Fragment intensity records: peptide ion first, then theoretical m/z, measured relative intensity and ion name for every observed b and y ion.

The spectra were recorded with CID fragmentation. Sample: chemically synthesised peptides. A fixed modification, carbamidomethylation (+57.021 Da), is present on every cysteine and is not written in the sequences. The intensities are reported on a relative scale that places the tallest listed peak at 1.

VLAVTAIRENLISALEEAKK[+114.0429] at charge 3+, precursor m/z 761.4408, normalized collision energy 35
261.156; 0.100 [y1] | 284.197; 0.050 [b3] | 359.690; 0.010 [y5++] | 383.265; 0.050 [b4] | 389.251; 0.120 [y2] |
416.232; 0.040 [y6++] | 451.751; 0.020 [y7++] | 460.288; 0.220 [y3] | 477.293; 0.020 [b9++] | 484.313; 0.030 [b5] |
495.267; 0.070 [y8++] | 534.314; 0.260 [b10++] | 551.809; 0.080 [y9++] | 555.350; 0.070 [b6] | 589.330; 0.360 [y4] |
590.856; 0.450 [b11++] | 608.351; 0.040 [y10++] | 647.398; 0.180 [b12++] | 665.372; 0.200 [y11++] | 668.434; 0.140 [b7] |
690.914; 0.220 [b13++] | 718.373; 1.000 [y5] | 726.433; 0.190 [b14++] | 729.894; 0.160 [y12++] | 782.975; 0.110 [b15++] |
807.944; 0.070 [y13++] | 824.535; 0.080 [b8] | 831.457; 0.470 [y6] | 847.496; 0.130 [b16++] | 864.486; 0.160 [y14++] |
900.005; 0.130 [y15++] | 902.494; 0.220 [y7] | 912.017; 0.100 [b17++] | 947.536; 0.120 [b18++] | 950.529; 0.520 [y16++] |
953.578; 0.060 [b9] | 989.526; 0.680 [y8] | 1000.063; 0.200 [y17++] | 1011.583; 0.090 [b19++] | 1035.581; 0.420 [y18++] |
1067.621; 0.110 [b10] | 1092.123; 0.060 [y19++] | 1102.610; 0.130 [y9] | 1180.705; 0.240 [b11] | 1293.789; 0.190 [b12] |
1380.821; 0.030 [b13] | 1451.858; 0.030 [b14] | 1564.942; 0.020 [b15]

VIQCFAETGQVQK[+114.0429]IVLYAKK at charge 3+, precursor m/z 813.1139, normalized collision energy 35
275.208; 0.020 [y2] | 311.700; 0.010 [y5++] | 341.218; 0.070 [b3] | 346.245; 0.020 [y3] | 501.249; 0.030 [b4] |
509.308; 0.050 [y4] | 538.845; 0.040 [y8++] | 602.874; 0.060 [y9++] | 622.392; 0.050 [y5] | 648.317; 0.070 [b5] |
652.408; 0.050 [y10++] | 716.438; 0.040 [y11++] | 719.354; 0.090 [b6] | 721.461; 0.100 [y6] | 744.948; 0.270 [y12++] |
795.472; 0.670 [y13++] | 802.398; 0.040 [b13++] | 834.545; 0.030 [y7] | 848.397; 0.040 [b7] | 858.941; 0.040 [b14++] |
859.994; 0.350 [y14++] | 895.512; 0.520 [y15++] | 908.475; 0.050 [b15++] | 949.445; 0.050 [b8] | 965.017; 0.030 [b16++] |
969.046; 0.520 [y16++] | 1006.466; 0.030 [b9] | 1046.548; 0.030 [b17++] | 1049.062; 1.000 [y17++] | 1076.683; 0.020 [y8] |
1082.067; 0.030 [b18++] | 1113.091; 0.660 [y18++] | 1134.525; 0.020 [b10] | 1146.115; 0.030 [b19++] | 1169.633; 0.040 [y19++] |
1204.741; 0.020 [y9] | 1233.593; 0.010 [b11] | 1361.652; 0.010 [b12]

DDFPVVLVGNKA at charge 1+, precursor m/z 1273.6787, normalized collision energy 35
389.214; 0.020 [y4] | 475.182; 0.030 [b4] | 488.283; 0.120 [y5] | 574.251; 0.060 [b5] | 601.367; 0.220 [y6] |
673.319; 0.140 [b6] | 700.435; 0.180 [y7] | 786.403; 0.320 [b7] | 799.504; 0.020 [y8] | 885.472; 0.290 [b8] |
896.556; 0.230 [y9] | 942.493; 0.090 [b9] | 1043.625; 1.000 [y10] | 1056.536; 0.060 [b10] | 1158.652; 0.330 [y11] |
1184.631; 0.050 [b11]

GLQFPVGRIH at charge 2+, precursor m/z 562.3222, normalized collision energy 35
171.113; 0.040 [b2] | 269.161; 0.060 [y2] | 299.171; 0.270 [b3] | 339.706; 0.020 [y6++] | 413.240; 0.070 [y7++] |
425.262; 0.090 [y3] | 428.245; 0.030 [b8++] | 446.240; 0.210 [b4] | 477.269; 0.140 [y8++] | 482.283; 0.150 [y4] |
484.787; 0.060 [b9++] | 533.811; 0.170 [y9++] | 543.293; 0.100 [b5] | 581.352; 0.070 [y5] | 642.361; 0.070 [b6] |
678.405; 1.000 [y6] | 699.382; 0.050 [b7] | 825.473; 0.270 [y7] | 855.484; 0.060 [b8] | 953.532; 0.020 [y8] |
968.568; 0.270 [b9]